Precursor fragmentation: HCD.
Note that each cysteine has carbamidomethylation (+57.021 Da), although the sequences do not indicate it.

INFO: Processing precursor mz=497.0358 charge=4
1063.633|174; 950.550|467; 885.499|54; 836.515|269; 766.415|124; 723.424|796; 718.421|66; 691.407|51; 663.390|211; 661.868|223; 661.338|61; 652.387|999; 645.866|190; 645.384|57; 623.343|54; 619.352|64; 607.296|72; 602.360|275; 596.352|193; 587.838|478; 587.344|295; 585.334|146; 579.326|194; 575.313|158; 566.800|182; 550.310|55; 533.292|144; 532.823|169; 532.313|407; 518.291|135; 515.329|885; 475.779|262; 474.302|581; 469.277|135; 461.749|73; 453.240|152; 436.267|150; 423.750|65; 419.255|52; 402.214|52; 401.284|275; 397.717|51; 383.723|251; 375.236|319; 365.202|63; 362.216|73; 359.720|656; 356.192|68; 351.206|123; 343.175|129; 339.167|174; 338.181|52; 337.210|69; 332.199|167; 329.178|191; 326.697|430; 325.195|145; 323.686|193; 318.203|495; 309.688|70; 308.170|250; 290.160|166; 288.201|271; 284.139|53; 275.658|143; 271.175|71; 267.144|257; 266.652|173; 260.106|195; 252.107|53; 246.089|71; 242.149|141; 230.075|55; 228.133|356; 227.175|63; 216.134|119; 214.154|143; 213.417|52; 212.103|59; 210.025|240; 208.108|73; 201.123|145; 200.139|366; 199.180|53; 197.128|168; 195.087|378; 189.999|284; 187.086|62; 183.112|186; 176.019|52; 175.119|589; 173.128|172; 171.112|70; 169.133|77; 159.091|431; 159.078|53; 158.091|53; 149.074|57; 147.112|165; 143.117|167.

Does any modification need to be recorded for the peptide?
No, none to report.

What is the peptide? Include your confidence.
HGLKNLMQLNLAHNILR (99%)

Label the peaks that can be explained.
y(1) 175.119
y(2) 288.201
y(3) 401.284
y(4) 515.329
y(5) 652.387
y(5)++ 326.697
y(6) 723.424
y(6)++ 362.216
y(7) 836.515
y(8) 950.550
y(8)++ 475.779
y(9) 1063.633
y(9)++ 532.313
y(10)++ 596.352
y(11)++ 661.868
y(12)++ 718.421
b(2) 195.087
b(3) 308.170
b(4) 436.267
b(5) 550.310
b(5)++ 275.658
b(6) 663.390
b(6)++ 332.199
b(7)++ 397.717
b(8)++ 461.749
b(9)++ 518.291
b(10)++ 575.313
y(1)-NH3 158.091
y(2)-NH3 271.175
y(10)-NH3++ 587.838
b(3)-H2O 290.160
b(5)-H2O++ 266.652
b(5)-NH3++ 267.144
b(6)-H2O 645.384
b(6)-NH3++ 323.686
b(8)-NH3++ 453.240
b(10)-NH3++ 566.800
b(11)-NH3++ 623.343
internal-GL-CO 143.117
internal-GL 171.112
internal-IL-CO 199.180
internal-NL-CO 200.139
internal-QL-CO 214.154
internal-IL 227.175
internal-NL 228.133
internal-QL 242.149
internal-HN 252.107
internal-MQ 260.106
internal-QLN 356.192
internal-QLNL 469.277

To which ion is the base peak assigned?
For m/z 652.387, the assignment is y(5): the last 5 residues (HNILR), charge 1+.

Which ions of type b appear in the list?
b2, b3, b4, b5, b6, b7, b8, b9 and b10.

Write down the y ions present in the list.
y1, y2, y3, y4, y5, y6, y7, y8, y9, y10, y11 and y12.